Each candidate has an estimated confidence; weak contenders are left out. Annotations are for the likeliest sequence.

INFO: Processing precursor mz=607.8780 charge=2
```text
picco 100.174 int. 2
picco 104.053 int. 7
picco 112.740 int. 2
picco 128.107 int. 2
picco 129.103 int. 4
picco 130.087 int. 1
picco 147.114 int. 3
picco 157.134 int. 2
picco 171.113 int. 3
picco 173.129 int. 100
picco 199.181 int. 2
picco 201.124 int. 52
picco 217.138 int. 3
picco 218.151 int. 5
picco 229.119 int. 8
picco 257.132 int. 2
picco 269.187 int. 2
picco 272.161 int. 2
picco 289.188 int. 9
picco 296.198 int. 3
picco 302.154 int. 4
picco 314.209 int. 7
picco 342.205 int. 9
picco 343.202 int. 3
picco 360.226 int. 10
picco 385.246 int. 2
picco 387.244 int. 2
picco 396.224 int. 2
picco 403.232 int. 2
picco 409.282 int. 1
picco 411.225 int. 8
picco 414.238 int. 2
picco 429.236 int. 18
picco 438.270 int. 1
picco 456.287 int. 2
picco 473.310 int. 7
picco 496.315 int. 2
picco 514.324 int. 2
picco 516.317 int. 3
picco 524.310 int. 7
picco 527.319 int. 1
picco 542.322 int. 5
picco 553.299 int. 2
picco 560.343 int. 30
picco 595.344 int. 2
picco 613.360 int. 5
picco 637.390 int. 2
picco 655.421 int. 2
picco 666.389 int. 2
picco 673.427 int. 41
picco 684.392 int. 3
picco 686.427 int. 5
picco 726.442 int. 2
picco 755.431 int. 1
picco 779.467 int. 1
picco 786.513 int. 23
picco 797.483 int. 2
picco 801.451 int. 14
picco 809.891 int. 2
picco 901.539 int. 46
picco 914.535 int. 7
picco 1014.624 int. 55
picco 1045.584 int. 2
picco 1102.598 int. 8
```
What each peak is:
y1 +K 147.114
y2 +A 218.151
y3 +A 289.188
y4 +A 360.226
y5 +L 473.310
y6 +S 560.343
y7 +L 673.427
y8 +I 786.513
y9 +D 901.539
y10 +L 1014.624
b2 +SI 201.124
b3 +L 314.209
b4 +D 429.236
b5 +I 542.322
y1-H2O 129.103
y1-NH3 130.087
y3-NH3 272.161
y4-NH3 343.202
y5-NH3 456.287
y7-H2O 655.421
y8-NH3++ 385.246
b3-H2O 296.198
b4-H2O 411.225
b5-H2O 524.310
b6-H2O 637.390
a2 173.129
a5 514.324
internal-LD 229.119
internal-ILD 342.205
Suggested sequence: SILDILSLAAAK 99%
PTMs: none
Calculated monoisotopic mass: 1213.7282 Da
Mass error: +10.9 ppm
Matched intensity: 82%
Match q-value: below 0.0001
Source protein: Phosphocarrier protein HPr (ptsH, Q72DU9)
Protein positions: 45-56
Protein's organism: Nitratidesulfovibrio vulgaris
Neutral mass: 1213.741 Da

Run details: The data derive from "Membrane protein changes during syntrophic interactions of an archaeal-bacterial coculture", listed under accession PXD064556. The study's record names Nitratidesulfovibrio vulgaris str. Hildenborough and Methanococcus maripaludis S2. The peptides result from digestion with trypsin. MS2 spectra: HCD, acquired on Orbitrap Exploris 480.